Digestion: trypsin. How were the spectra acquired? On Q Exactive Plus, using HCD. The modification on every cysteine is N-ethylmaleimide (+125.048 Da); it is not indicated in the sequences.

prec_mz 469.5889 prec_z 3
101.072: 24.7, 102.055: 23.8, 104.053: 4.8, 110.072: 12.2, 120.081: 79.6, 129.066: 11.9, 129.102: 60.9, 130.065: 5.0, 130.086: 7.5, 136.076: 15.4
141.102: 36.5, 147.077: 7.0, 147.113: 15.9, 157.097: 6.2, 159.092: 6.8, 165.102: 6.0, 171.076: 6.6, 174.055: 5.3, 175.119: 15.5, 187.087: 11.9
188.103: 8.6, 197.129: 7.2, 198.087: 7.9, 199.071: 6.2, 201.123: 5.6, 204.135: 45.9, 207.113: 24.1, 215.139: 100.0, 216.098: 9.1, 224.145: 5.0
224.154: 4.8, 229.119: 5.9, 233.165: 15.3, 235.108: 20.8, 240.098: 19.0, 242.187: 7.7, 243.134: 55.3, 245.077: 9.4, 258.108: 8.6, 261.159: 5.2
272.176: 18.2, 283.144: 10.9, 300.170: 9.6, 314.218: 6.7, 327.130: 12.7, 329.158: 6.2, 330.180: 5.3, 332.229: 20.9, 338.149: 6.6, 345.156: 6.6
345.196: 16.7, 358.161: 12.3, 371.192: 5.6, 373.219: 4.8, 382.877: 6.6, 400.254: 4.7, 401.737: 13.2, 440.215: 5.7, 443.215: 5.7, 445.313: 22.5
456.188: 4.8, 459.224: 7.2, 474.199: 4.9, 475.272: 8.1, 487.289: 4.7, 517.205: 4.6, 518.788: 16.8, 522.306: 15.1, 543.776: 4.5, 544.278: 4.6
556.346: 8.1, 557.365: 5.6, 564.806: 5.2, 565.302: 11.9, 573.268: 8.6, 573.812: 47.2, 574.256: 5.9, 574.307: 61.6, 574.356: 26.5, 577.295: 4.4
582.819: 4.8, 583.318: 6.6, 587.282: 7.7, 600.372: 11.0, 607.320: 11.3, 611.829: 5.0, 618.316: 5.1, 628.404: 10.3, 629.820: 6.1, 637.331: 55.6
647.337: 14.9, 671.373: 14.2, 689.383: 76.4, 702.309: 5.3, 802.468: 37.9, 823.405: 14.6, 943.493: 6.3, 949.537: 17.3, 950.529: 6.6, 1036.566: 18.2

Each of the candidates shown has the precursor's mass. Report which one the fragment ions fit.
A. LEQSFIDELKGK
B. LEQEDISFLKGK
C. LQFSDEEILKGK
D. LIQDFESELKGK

Choose A, LEQSFIDELKGK.

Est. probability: 99%
Assigned peaks: 147.11 = y1 | 204.14 = y2 | 332.23 = y3 | 445.31 = y4 | 574.36 = y5 | 689.38 = y6 | 345.20 = y6^2 | 802.47 = y7 | 401.74 = y7^2 | 949.54 = y8 | 475.27 = y8^2 | 1036.57 = y9 | 518.79 = y9^2 | 582.82 = y10^2 | 647.34 = y11^2 | 243.13 = b2 | 371.19 = b3 | 129.10 = y1-H2O | 130.09 = y1-NH3 | 314.22 = y3-H2O | 556.35 = y5-H2O | 671.37 = y6-H2O | 573.81 = y10-H2O^2 | 574.31 = y10-NH3^2 | 440.22 = b4-H2O | 587.28 = b5-H2O | 215.14 = a2 | 188.10 = internal QS-CO | 198.09 = internal QS-H2O | 201.12 = internal ID-CO | 207.11 = internal SF-CO | 216.10 = internal QS | 229.12 = internal ID | 233.17 = internal FI-CO | 235.11 = internal SF | 240.10 = internal EQ-H2O | 242.19 = internal LK | 245.08 = internal DE | 258.11 = internal EQ | 261.16 = internal FI | 358.16 = internal IDE | 101.07 = immonium Q | 102.06 = immonium E | 120.08 = immonium F | 583.32 = y10^2+i